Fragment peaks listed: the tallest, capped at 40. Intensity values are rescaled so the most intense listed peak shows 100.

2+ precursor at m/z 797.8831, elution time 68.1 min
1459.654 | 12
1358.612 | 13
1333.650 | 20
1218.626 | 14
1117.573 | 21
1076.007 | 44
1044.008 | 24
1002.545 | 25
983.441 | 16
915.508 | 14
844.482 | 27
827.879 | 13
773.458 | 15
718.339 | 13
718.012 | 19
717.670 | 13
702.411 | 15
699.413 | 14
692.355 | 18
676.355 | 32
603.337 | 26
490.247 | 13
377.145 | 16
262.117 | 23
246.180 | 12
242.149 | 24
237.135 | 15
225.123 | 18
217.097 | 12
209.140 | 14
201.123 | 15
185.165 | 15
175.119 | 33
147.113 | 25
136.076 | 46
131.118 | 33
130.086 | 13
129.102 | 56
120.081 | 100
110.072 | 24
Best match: FNDTDSAAAVLEDVK
Match confidence: confident, 99%
Alternatives: none in contention
Modifications: none
Calculated monoisotopic mass: 1593.7522 Da
Protein match: Parathion hydrolase-related protein (A0A7M7HHF5)
Protein positions: 71-85
Organism: Nasonia vitripennis
Stretches of unproven order: F1-N2, E12-D13
Identified fragments:
| m/z | ion |
|---|---|
| 120.081 | imm. F |
| 129.102 | y1-H2O |
| 844.482 | y8 |
| 603.337 | y5 |
| 147.113 | y1 |
| 1002.545 | y10 |
| 242.149 | AAV internal |
| 262.117 | b2 |
| 1117.573 | y11 |
| 1333.650 | y13 |
| 377.145 | b3 |
| 702.411 | y6 |
| 1218.626 | y12 |
| 915.508 | y9 |
| 130.086 | y1-NH3 |
| 490.247 | y4 |
| 246.180 | y2 |

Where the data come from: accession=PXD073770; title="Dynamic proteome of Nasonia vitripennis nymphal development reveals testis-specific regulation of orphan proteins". The sample was sourced from Nasonia vitripennis. For digestion, trypsin was used. Instrument for these spectra: Q Exactive HF.